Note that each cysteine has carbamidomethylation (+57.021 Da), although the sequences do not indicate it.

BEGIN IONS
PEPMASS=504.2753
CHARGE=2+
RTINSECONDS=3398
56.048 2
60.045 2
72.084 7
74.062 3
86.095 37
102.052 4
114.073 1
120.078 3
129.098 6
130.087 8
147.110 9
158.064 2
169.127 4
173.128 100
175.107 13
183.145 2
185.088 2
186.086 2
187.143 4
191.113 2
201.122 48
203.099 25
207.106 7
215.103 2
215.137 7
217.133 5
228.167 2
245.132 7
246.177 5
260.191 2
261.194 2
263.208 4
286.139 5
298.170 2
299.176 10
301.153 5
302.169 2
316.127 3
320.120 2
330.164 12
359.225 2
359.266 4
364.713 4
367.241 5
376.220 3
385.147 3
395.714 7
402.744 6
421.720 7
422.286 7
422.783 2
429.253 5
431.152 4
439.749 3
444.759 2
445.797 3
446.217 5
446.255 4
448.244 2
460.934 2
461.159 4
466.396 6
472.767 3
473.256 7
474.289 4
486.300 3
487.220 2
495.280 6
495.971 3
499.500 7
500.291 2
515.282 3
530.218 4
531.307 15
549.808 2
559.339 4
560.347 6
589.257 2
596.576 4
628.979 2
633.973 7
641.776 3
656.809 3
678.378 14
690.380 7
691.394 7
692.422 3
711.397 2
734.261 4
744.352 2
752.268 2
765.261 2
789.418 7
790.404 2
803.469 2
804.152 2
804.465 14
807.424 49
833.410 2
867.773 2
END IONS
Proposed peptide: SIEFGDIVK (confidence 99%)
Molecular formula: C46H74N10O15; Intensity explained: 49%; Bonds covered: 7 of 8; From protein: fumarate hydratase (L484_007482, W9RTY2); Protein positions: 205-213; Measured neutral mass: 1006.536 Da; Order not fixed by the main ion series: S1-I2
Fragment annotation: a2 (173.128), y7 (807.424), b2 (201.122), L/I immonium (86.095), y5 (531.307), y6 (678.378), b3 (330.164), y1 (147.110), y1-NH3 (130.087), y7-H2O (789.418), y2 (246.177), int. GDI (286.139), y4 (474.289), y3 (359.266), F immonium (120.078), a1 (60.045), int. FGD (320.120), y7-NH3 (790.404), y2-H2O (228.167), a3 (302.169), b7-H2O (744.352)
Probably mixed in: TTIMLADLK (2+, m/z 503.29): b2 (203.099), y4 (446.255), y5 (559.339), y6 (690.380), y7 (803.469)

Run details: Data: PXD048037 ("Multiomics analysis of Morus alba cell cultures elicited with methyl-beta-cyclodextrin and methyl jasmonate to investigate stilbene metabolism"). The sample under study is from Morus alba. Experimental condition: material: suspension culture cells; extract: total protein, phenol extraction, tryptic digest; time: 24 h. Cleaved with trypsin. Instrument: 6550 iFunnel Q-TOF LC/MS; fragmentation: CID.